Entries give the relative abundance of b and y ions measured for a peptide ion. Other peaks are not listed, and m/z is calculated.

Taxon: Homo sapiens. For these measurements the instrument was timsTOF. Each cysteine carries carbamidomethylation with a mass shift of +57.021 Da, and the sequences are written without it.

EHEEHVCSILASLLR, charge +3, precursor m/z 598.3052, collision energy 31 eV
[267.109,72.8] (b2);[461.180,28.7] (b7^2);[488.319,51.5] (y4);[504.696,77.2] (b8^2);[525.194,30.9] (b4);[559.356,100.0] (y5);[561.238,57.4] (b9^2);[662.253,38.2] (b5);
[672.440,50.0] (y6);[761.321,34.6] (b6);[763.903,47.1] (y13^2);[785.524,55.9] (y7);[832.433,58.1] (y14^2);[872.556,25.0] (y8);[1008.384,30.9] (b8);[1032.587,24.3] (y9)

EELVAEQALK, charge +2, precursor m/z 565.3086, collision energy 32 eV
[259.092,6.2] (b2);[260.197,37.5] (y2);[331.234,24.0] (y3);[372.177,27.3] (b3);[459.293,51.3] (y4);[471.245,11.2] (b4);[588.335,54.3] (y5);[659.372,100.0] (y6);
[758.441,79.9] (y7);[870.420,26.0] (b8);[871.525,40.1] (y8);[1000.567,21.4] (y9)

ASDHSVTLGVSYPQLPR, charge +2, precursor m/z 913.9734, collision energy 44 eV
[385.256,90.7] (y3);[411.162,67.4] (b4);[498.194,70.9] (b5);[610.367,27.9] (y5);[698.310,87.2] (b7);[811.394,37.2] (b8);[860.462,44.2] (y7);[868.416,59.3] (b9);
[959.531,31.4] (y8);[967.484,10.5] (b10);[1016.552,62.8] (y9);[1129.636,100.0] (y10);[1230.684,24.4] (y11);[1442.691,22.1] (b14)

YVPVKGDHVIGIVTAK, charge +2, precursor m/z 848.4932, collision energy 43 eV
[263.139,70.7] (b2);[319.198,100.0] (y3);[360.192,64.6] (b3);[418.266,45.9] (y4);[588.372,98.5] (y6);[644.377,69.2] (b6);[701.456,63.1] (y7);[800.524,84.2] (y8);
[896.462,92.5] (b8);[995.531,63.1] (b9);[1108.615,55.6] (b10);[1109.631,7.5] (y11);[1237.726,51.1] (y12)

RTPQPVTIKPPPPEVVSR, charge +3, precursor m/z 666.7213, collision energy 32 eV
[440.748,51.9] (y8^2);[489.274,100.0] (y9^2);[553.322,74.8] (y10^2);[559.838,83.7] (b10^2);[679.389,48.1] (b6);[686.383,66.7] (y6);[783.436,33.3] (y7);[880.489,21.5] (y8);
[893.520,97.8] (b8);[912.523,31.1] (b17^2);[977.541,25.2] (y9);[1021.615,56.3] (b9);[1218.720,19.3] (y11);[1319.768,17.0] (y12)

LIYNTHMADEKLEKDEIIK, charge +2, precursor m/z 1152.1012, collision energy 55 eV
[502.324,85.8] (y4);[742.388,41.6] (b6);[745.445,21.2] (y6);[874.488,100.0] (y7);[944.466,35.4] (b8);[1244.710,27.4] (y10);[1316.630,25.7] (b11)

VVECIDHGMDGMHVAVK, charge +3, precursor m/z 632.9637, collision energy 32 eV
[246.181,50.3] (y2);[416.287,39.5] (y4);[488.217,29.9] (b4);[553.346,34.4] (y5);[648.795,59.2] (y12^2);[705.337,100.0] (y13^2);[741.408,51.0] (y7);[785.352,81.5] (y14^2);
[849.873,57.3] (y15^2);[856.435,42.7] (y8);[899.408,55.4] (y16^2)

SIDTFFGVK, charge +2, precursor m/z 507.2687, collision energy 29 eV
[303.203,26.8] (y3);[316.150,82.0] (b3);[450.271,18.0] (y4);[597.340,38.2] (y5);[698.387,61.9] (y6);[813.414,100.0] (y7)